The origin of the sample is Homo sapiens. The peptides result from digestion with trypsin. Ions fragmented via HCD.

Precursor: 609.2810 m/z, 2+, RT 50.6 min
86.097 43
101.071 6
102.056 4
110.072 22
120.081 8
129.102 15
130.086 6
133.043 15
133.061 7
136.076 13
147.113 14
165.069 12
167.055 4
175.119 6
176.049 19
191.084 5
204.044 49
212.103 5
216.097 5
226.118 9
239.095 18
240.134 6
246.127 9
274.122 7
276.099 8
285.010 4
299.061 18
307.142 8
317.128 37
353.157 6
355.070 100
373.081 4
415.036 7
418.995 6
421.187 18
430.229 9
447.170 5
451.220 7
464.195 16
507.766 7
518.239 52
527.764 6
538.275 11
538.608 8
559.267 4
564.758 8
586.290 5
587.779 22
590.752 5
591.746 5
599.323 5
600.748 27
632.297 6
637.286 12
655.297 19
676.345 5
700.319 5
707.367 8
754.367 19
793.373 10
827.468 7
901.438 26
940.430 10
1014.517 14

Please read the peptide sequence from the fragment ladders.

Precursor m/z 609.2810, charge 2+, neutral mass 1216.547 Da.

y-ion series, C-terminus onward, starting at 19.018 (water plus a proton):
y1 147.113: +128.095 = K
y2 307.142: +160.029 = C(+57.02)
y3 421.187: +114.045 = N
y4 518.239: +97.052 = P
y5 655.297: +137.058 = H
y6 754.367: +99.070 = V
y7 901.438: +147.071 = F
y8 1014.517: +113.079 = L/I
From: last y ion; to: whole peptide (MH+); difference: 203.04 = C(+57.02) with the terminal +43.01

With a proton (1.007) as the starting point, the b ladder from the N-terminus reads:
b1 204.044: +203.037 = C(+57.02) with the terminal +43.01
b2 317.128: +113.084 = L/I
b3 464.195: +147.067 = F
b5 700.319: +236.124 = perhaps H + V (order unknown)

Sequence matched: (+43.01)-C(+57.02)LFVHPNC(+57.02)K (theoretical mass 1216.548 Da). Caveat: nothing in these steps tells L from I.

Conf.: 0.99
Peak labels: 518.239 y4 | 204.044 b1 | 86.097 imm L/I | 317.128 b2 | 901.438 y7 | 110.072 imm H | 754.367 y6 | 176.049 a1 | 655.297 y5 | 421.187 y3 | 464.195 b3 | 129.102 y1-H2O | 133.043 imm C(cam) | 147.113 y1 | 1014.517 y8 | 307.142 y2 | 120.081 imm F | 507.766 y8^2 | 451.220 y7^2 | 130.086 y1-NH3 | 212.103 int. PN | 700.319 b5